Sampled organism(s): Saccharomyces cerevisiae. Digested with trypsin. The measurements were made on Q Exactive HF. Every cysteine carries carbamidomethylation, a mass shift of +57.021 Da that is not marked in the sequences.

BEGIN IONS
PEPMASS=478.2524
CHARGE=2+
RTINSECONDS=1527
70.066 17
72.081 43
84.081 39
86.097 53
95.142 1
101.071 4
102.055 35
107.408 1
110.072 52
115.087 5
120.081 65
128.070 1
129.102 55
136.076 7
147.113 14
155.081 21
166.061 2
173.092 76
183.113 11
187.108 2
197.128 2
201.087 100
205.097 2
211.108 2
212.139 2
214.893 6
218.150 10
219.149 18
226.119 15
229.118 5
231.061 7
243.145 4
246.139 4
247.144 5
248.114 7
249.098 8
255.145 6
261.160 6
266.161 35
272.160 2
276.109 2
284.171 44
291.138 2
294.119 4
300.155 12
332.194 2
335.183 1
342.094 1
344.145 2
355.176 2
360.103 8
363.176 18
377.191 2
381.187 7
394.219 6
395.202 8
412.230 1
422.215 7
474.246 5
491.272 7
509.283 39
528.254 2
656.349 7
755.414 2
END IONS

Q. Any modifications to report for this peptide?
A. The answer is no.

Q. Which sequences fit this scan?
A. AEVFPQHK
Confidence in the match: near certain, 99%
Runners-up: none found

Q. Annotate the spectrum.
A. {"imm. P": 70.066, "imm. V": 72.081, "imm. K-NH3": 84.081, "imm. Q": 101.071, "imm. E": 102.055, "imm. H": 110.072, "imm. F": 120.081, "y1-H2O": 129.102, "y1": 147.113, "a2": 173.092, "b2": 201.087, "EV-H2O internal": 211.108, "VF-CO internal": 219.149, "PQ internal": 226.119, "EV internal": 229.118, "VF internal": 247.144, "y4^2": 255.145, "y2-H2O": 266.161, "a3": 272.160, "y2": 284.171, "b3": 300.155, "PQH internal": 363.176, "y3-H2O": 394.219, "y3-NH3": 395.202, "y3": 412.230, "y4-H2O": 491.272, "y4": 509.283, "y5": 656.349, "y6": 755.414}

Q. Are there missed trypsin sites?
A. No, none.